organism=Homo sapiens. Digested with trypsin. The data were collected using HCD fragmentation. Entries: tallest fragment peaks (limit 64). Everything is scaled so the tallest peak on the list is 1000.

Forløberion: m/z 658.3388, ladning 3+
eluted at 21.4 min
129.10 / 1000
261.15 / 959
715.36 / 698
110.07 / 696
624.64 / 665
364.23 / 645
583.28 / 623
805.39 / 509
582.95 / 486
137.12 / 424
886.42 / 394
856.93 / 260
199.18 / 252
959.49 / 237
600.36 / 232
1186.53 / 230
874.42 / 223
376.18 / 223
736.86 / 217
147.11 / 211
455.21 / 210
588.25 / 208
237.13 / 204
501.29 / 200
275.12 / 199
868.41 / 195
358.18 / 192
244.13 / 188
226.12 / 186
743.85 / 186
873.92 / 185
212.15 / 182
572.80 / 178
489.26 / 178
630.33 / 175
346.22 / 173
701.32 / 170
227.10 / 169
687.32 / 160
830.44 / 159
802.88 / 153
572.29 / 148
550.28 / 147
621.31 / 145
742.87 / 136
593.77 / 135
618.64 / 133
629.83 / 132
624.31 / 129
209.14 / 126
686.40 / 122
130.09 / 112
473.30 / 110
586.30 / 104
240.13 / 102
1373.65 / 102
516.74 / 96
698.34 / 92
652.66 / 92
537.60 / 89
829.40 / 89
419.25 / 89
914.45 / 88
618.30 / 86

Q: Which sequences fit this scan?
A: LLHHVTEEKGNPEIDNK (confident)

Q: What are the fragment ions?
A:
- immonium H, 110.07
- y1-H2O, 129.10
- y1-NH3, 130.09
- y1, 147.11
- a2, 199.18
- int. HV-CO, 209.14
- int. PE, 227.10
- int. HV, 237.13
- y2-NH3, 244.13
- y2, 261.15
- int. HH, 275.12
- b3-H2O, 346.22
- y6^2, 358.18
- b3, 364.23
- y3, 376.18
- int. PEID, 455.21
- a4, 473.30
- y4, 489.26
- b4, 501.29
- y15^3, 582.95
- y15^3 isotope, 583.28
- b5, 600.36
- y5, 618.30
- b11-NH3^2, 621.31
- b11^2, 629.83
- b11^2 isotope, 630.33
- p-NH3^3, 652.66
- y12^2, 687.32
- y6-NH3, 698.34
- y6, 715.36
- y13^2, 736.86
- b13^2, 742.87
- y14^2, 805.39
- y7, 829.40
- b7, 830.44
- b15^2, 856.93
- y8-H2O, 868.41
- y15^2, 873.92
- y15^2 isotope, 874.42
- y8, 886.42
- b8, 959.49
- y12, 1373.65